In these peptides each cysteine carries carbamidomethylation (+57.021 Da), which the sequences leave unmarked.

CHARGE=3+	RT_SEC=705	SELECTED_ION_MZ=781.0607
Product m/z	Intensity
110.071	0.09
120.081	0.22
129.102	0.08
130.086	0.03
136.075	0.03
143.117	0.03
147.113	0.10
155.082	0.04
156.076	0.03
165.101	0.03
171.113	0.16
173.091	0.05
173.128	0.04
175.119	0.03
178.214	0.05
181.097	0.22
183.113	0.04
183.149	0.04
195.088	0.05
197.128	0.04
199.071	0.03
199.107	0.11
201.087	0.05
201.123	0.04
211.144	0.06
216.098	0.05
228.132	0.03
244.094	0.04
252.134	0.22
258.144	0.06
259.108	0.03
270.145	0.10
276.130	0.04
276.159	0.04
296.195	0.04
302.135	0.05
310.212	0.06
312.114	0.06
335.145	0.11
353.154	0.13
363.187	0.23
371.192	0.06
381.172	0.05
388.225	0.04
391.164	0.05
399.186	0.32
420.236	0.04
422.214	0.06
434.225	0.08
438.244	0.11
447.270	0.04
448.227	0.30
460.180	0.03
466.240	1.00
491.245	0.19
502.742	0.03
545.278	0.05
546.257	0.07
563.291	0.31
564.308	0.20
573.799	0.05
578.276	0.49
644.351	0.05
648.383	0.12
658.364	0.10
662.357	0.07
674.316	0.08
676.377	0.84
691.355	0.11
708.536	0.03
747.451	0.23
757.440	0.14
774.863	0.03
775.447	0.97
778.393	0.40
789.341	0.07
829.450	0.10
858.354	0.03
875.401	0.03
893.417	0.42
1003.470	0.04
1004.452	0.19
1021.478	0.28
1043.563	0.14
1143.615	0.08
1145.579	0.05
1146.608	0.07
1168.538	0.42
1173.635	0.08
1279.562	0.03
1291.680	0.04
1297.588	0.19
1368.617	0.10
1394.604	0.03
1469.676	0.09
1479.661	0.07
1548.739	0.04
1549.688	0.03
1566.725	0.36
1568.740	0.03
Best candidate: HGGTIPIVPTAEFQDSISGASEK (confidence 0.99)
Formula: C102H161N27O36; Monoisotopic mass: 2340.1598 Da; Intensity explained: 85%; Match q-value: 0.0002; Observed mass: 2340.160 Da; Order not fixed by the main ion series: H1-G2, G3-T4
Assigned peaks:
110.071  immonium H
120.081  immonium F
129.102  y(1)-H2O
130.086  y(1)-NH3
147.113  y(1)
171.113  int. PT-CO
173.091  y(3)-H2O++
173.128  int. SI-CO
181.097  int. PT-H2O
183.113  int. SI-H2O
183.149  int. IP-CO
195.088  b(2)
197.128  int. VP
199.107  int. PT
201.087  int. AE
201.123  int. SI
211.144  int. IP
216.098  int. GGT
244.094  int. QD
252.134  int. PTA-H2O
258.144  y(2)-H2O
270.145  int. PTA
276.159  y(2)
302.135  int. TAE
310.212  int. PIV
335.145  b(4)-H2O
353.154  b(4)
363.187  y(3)
388.225  b(8)++
391.164  int. FQD
399.186  int. PTAE
434.225  y(4)
438.244  a(5)
448.227  b(5)-H2O
466.240  b(5)
491.245  y(5)
545.278  b(6)-H2O
546.257  int. PTAEF
563.291  b(6)
578.276  y(6)
648.383  a(7)
658.364  b(7)-H2O
674.316  int. PTAEFQ
676.377  b(7)
691.355  y(7)
747.451  a(8)
757.440  b(8)-H2O
774.863  y(15)-H2O++
775.447  b(8)
778.393  y(8)
875.401  y(9)-H2O
893.417  y(9)
1003.470  y(10)-H2O
1004.452  y(10)-NH3
1021.478  y(10)
1168.538  y(11)
1173.635  b(12)
1279.562  y(12)-H2O
1297.588  y(12)
1368.617  y(13)
1469.676  y(14)
1549.688  y(15)-NH3
1566.725  y(15)

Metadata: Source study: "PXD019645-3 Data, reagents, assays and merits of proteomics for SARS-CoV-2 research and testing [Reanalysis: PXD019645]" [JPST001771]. The study provides deep proteomes of cell line models used in SARS-CoV-2 research (Calu-3, Caco-2, ACE2-transfected A549, Vero E6) and follows proteome changes upon SARS-CoV-2 infection of Vero E6 cells. It also builds spectral libraries for DIA and PRM assays of viral proteins. Sample details: material: cells. The proteins underwent trypsin digestion. Measurements were performed with Orbitrap Fusion Lumos as the instrument.